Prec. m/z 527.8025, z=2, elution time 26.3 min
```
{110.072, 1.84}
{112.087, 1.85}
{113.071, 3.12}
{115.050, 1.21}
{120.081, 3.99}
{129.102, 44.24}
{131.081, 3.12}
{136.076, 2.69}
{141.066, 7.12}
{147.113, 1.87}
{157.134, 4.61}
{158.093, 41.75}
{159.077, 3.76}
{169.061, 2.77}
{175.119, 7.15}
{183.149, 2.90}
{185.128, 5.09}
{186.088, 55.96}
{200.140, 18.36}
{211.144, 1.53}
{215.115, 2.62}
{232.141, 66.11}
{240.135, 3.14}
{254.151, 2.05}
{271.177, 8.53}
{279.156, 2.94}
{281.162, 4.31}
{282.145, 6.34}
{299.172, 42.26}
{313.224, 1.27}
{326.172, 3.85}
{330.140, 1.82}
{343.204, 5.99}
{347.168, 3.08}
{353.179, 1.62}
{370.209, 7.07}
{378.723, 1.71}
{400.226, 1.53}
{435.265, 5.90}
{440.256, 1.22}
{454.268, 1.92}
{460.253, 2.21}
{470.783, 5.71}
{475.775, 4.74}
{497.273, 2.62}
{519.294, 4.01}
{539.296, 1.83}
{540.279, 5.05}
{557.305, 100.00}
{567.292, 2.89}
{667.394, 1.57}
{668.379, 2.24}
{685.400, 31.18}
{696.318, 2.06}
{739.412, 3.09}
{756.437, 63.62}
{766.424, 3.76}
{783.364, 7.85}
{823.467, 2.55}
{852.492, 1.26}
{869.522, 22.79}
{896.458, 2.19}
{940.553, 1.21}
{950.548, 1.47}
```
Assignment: NALAKPIDGR
ID confidence: 0.99
Mods: none
Formula: C45H79N15O14
Error: -2.5 ppm
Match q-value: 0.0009
Species: Triticum aestivum
Observed mass: 1053.590 Da
Peptide ends: one end was not made by the enzyme
Order not fixed by the main ion series: none
Explained peaks:
```
{110.072, 1.84} [n/a]
{112.087, 1.85} [imm R-NH3]
{113.071, 3.12} [n/a]
{115.050, 1.21} [n/a]
{120.081, 3.99} [n/a]
{129.102, 44.24} [n/a]
{131.081, 3.12} [n/a]
{136.076, 2.69} [n/a]
{141.066, 7.12} [n/a]
{147.113, 1.87} [n/a]
{157.134, 4.61} [internal AL-CO]
{158.093, 41.75} [a2]
{159.077, 3.76} [n/a]
{169.061, 2.77} [b2-NH3]
{175.119, 7.15} [y1]
{183.149, 2.90} [internal PI-CO]
{185.128, 5.09} [internal AL]
{186.088, 55.96} [b2]
{200.140, 18.36} [internal AK]
{211.144, 1.53} [internal PI]
{215.115, 2.62} [y2-NH3]
{232.141, 66.11} [y2]
{240.135, 3.14} [n/a]
{254.151, 2.05} [n/a]
{271.177, 8.53} [a3]
{279.156, 2.94} [y5++]
{281.162, 4.31} [b3-H2O]
{282.145, 6.34} [b3-NH3]
{299.172, 42.26} [b3]
{313.224, 1.27} [internal LAK]
{326.172, 3.85} [internal PID]
{330.140, 1.82} [y3-NH3]
{343.204, 5.99} [y6++]
{347.168, 3.08} [y3]
{353.179, 1.62} [b4-NH3]
{370.209, 7.07} [b4]
{378.723, 1.71} [y7++]
{400.226, 1.53} [n/a]
{435.265, 5.90} [y8++]
{440.256, 1.22} [n/a]
{454.268, 1.92} [internal KPID]
{460.253, 2.21} [y4]
{470.783, 5.71} [y9++]
{475.775, 4.74} [n/a]
{497.273, 2.62} [n/a]
{519.294, 4.01} [prec-NH3++]
{539.296, 1.83} [y5-H2O]
{540.279, 5.05} [y5-NH3]
{557.305, 100.00} [y5]
{567.292, 2.89} [n/a]
{667.394, 1.57} [y6-H2O]
{668.379, 2.24} [y6-NH3]
{685.400, 31.18} [y6]
{696.318, 2.06} [n/a]
{739.412, 3.09} [y7-NH3]
{756.437, 63.62} [y7]
{766.424, 3.76} [n/a]
{783.364, 7.85} [n/a]
{823.467, 2.55} [b8]
{852.492, 1.26} [y8-NH3]
{869.522, 22.79} [y8]
{896.458, 2.19} [n/a]
{940.553, 1.21} [y9]
{950.548, 1.47} [n/a]
```

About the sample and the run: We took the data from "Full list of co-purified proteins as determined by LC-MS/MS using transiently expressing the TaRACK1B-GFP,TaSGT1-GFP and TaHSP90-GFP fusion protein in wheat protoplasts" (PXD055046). The sample is from Triticum aestivum. Experimental condition: material: protoplasts; genotype: transient expression of TaSGT1-GFP; treatment: bait TaSGT1-GFP; time: 16 h after transfection; extract: immunoprecipitation eluate. Digested with trypsin. These are HCD spectra.